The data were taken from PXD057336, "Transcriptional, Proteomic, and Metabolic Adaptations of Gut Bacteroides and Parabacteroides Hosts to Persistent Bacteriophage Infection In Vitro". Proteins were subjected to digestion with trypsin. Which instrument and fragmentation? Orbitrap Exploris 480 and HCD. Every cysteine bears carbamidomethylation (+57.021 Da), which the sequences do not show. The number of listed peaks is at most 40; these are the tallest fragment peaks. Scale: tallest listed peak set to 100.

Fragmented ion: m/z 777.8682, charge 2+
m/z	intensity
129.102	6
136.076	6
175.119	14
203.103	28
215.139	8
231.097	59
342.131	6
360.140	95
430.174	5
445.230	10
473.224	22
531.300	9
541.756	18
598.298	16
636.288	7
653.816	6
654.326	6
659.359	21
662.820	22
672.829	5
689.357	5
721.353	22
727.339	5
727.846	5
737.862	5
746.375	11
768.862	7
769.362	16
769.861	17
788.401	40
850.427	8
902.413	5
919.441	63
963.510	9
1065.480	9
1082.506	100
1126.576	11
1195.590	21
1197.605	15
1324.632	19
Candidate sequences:
#1 TEEIYMEQNNKR (99%)
Molecular formula: C64H103N19O24S
Precursor error: +4.8 ppm
Matched intensity: 80%
Cleavages seen: 9 of 11
Peak labels:
y8: 1082.506
b3: 360.140
y7: 919.441
b2: 231.097
y6: 788.401
a2: 203.103
y10^2: 662.820
b4: 473.224
y5: 659.359
y9: 1195.590
y10: 1324.632
y8^2: 541.756
y9^2: 598.298
y1: 175.119
a4: 445.230
y4: 531.300
y8-NH3: 1065.480
parent-H2O^2: 768.862
b5: 636.288
imm Y: 136.076
y10-H2O^2: 653.816
b3-H2O: 342.131
y11^2 iso1: 727.846
y11^2: 727.339
y7-NH3: 902.413